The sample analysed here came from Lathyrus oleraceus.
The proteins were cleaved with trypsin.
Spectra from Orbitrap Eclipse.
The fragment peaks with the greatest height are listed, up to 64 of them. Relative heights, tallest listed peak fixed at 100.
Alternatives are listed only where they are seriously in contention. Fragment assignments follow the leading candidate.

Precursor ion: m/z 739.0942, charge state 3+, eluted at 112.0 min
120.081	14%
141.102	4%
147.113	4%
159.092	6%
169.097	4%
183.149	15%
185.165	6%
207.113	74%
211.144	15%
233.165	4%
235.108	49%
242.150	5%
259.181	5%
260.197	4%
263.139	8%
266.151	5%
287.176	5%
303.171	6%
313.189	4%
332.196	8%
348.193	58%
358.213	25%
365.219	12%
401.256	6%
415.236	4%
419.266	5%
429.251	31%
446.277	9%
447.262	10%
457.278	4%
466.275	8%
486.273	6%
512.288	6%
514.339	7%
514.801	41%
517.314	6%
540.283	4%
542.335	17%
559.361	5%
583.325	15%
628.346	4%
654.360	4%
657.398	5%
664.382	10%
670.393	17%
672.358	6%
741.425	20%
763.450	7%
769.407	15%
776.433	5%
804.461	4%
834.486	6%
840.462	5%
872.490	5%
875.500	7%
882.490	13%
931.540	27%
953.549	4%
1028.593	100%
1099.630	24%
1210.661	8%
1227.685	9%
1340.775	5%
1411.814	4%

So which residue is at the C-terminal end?
Lysine, K.

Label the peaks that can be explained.
- y1 +K, 147.113
- y2 +I, 260.197
- y3 +W, 446.277
- y4 +A, 517.314
- y5 +F, 664.382
- y6 +V, 763.450
- y7 +A, 834.486
- y8 +P, 931.540
- y8++, 466.275
- y9 +P, 1028.593
- y9++, 514.801
- y10 +A, 1099.630
- y11 +Q, 1227.685
- y12 +L, 1340.775
- y13 +A, 1411.814
- b2 +SF, 235.108
- b3 +L, 348.193
- b4 +V, 447.262
- b6 +PL, 657.398
- b7 +F, 804.461
- b8 +A, 875.500
- y11-NH3, 1210.661
- b4-H2O, 429.251
- a2, 207.113
- a4, 419.266
- int(AP-CO), 141.102
- int(AP), 169.097
- int(PL-CO), 183.149
- int(PL), 211.144
- int(LQ), 242.150
- int(APP), 266.151
- int(ALQ), 313.189
- int(LFA), 332.196
- int(PLF), 358.213
- int(PPAV), 365.219
- int(PAVF), 415.236
- int(FLVP), 457.278
- int(PAVFA), 486.273
- int(PPAVF), 512.288
- int(PLFAL), 542.335
- int(PPAVFA), 583.325
- int(PLFALQ), 670.393
- imm. F, 120.081
- imm. W, 159.092

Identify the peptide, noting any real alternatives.
SFLVPLFALQAPPAVFAWIK (99%)

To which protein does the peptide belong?
Uncharacterized protein (KIW84_071702, A0A9D4VJF0, Pisum sativum), residues 112 to 131.

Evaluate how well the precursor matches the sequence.
Expected m/z 739.0941; deviation +0.1 ppm.

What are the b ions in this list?
b2, b3, b4, b6, b7 and b8.

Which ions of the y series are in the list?
y1, y2, y3, y4, y5, y6, y7, y8, y9, y10, y11, y12 and y13.